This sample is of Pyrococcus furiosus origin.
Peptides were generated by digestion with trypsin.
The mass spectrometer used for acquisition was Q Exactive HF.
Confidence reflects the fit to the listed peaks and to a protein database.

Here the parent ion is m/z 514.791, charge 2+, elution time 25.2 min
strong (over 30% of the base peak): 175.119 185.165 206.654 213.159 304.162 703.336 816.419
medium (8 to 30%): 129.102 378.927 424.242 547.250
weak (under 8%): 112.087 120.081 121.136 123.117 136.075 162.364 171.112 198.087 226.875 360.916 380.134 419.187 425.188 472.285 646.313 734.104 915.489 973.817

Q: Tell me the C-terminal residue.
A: Arginine (R)

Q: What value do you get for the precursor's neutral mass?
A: First m/z − 1.00728, then × 2: 1027.567 Da.

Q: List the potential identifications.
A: IVIGVQDER
Confidence: near certain, 99%

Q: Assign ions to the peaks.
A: 185.165 a2, 703.336 y6, 816.419 y7, 304.162 y2, 213.159 b2, 175.119 y1, 547.250 y4, 646.313 y5, 915.489 y8, 419.187 y3, 171.112 internal IG, 112.087 imm(R-NH3)

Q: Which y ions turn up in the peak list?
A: y1, y2, y3, y4, y5, y6, y7 and y8.